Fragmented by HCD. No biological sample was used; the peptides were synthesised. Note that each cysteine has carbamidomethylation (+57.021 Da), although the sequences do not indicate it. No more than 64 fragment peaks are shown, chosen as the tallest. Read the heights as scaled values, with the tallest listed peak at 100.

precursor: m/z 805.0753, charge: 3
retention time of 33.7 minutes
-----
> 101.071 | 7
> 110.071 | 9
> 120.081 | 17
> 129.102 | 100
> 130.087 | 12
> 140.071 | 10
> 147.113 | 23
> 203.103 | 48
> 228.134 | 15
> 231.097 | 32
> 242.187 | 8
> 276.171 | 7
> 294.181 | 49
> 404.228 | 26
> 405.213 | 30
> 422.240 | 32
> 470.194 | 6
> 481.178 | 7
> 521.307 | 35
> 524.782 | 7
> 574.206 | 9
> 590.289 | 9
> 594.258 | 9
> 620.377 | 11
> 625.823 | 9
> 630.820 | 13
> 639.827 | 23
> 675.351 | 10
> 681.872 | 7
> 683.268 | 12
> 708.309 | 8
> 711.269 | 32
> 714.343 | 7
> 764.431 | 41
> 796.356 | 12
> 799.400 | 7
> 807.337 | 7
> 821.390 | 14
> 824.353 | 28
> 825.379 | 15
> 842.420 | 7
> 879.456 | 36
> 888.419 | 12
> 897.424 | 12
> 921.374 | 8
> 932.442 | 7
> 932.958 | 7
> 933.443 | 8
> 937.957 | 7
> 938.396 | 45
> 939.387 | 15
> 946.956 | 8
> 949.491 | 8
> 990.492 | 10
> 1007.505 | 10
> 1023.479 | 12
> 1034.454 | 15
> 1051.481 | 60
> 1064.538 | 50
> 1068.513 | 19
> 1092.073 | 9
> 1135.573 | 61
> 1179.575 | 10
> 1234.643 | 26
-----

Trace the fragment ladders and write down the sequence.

Precursor record: m/z 805.0753 | charge 3+ | neutral mass 2412.204 Da.

The y series goes from the C-terminus, and its starting value is water plus a proton (19.018):
y1 147.113: +128.095 = K
y2 294.181: +147.068 = F
y3 422.240: +128.059 = Q
y4 521.307: +99.067 = V
y5 620.377: +99.070 = V
y7 764.431: +144.054 = a gap consistent with G + S
y8 879.456: +115.025 = D
y9 1007.505: +128.049 = Q
y10 1064.538: +57.033 = G
y11 1135.573: +71.035 = A
y12 1234.643: +99.070 = V
Delta mass, final y ion to intact peptide (MH+): 1178.57 = an open gap

b-ion series, N-terminus onward, starting at 1.007 (a proton):
b2 231.097: +230.090 = a gap consistent with E + T, or M + V
b ion 574.206: +343.109 = an open gap
b ion 711.269: +137.063 = H
b ion 824.353: +113.084 = L/I
b ion 938.396: +114.043 = N
b ion 1051.481: +113.085 = L/I
b ion 1179.575: +128.094 = K

Sequence with mass gaps: <gap 230.090><gap 343.109>HLNLKVAGQD<gap 144.054>VVQFK. Mass does not tell L from I, so L stands for either.

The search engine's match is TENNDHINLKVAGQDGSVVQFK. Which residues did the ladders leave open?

230.090 Da is TE, whose residues add up to 230.090.
343.109 Da is NND, whose residues add up to 343.113.
144.054 Da is GS, whose residues add up to 144.053.
Total: 2412.203 Da calculated, 2412.204 Da from the precursor.

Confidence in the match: 99%
Labelled peaks: [(147.113, "y1"), (294.181, "y2"), (422.240, "y3"), (521.307, "y4"), (620.377, "y5"), (764.431, "y7"), (879.456, "y8"), (1007.505, "y9"), (1064.538, "y10"), (1135.573, "y11"), (1234.643, "y12"), (681.872, "y13^2+"), (1092.073, "y20^2+"), (231.097, "b2"), (574.206, "b5"), (711.269, "b6"), (824.353, "b7"), (938.396, "b8"), (1051.481, "b9"), (1179.575, "b10"), (590.289, "b10^2+"), (639.827, "b11^2+"), (897.424, "b17^2+"), (946.956, "b18^2+"), (129.102, "y1-H2O"), (130.087, "y1-NH3"), (276.171, "y2-H2O"), (404.228, "y3-H2O"), (405.213, "y3-NH3"), (990.492, "y9-NH3"), (921.374, "b8-NH3"), (1034.454, "b9-NH3"), (630.820, "b11-H2O^2+"), (888.419, "b17-H2O^2+"), (937.957, "b18-H2O^2+"), (203.103, "a2"), (796.356, "a7"), (1023.479, "a9"), (799.400, "prec-NH3^3+"), (228.134, "int IN"), (242.187, "int LK"), (481.178, "int NNDH"), (101.071, "imm. Q"), (110.071, "imm. H"), (120.081, "imm. F")]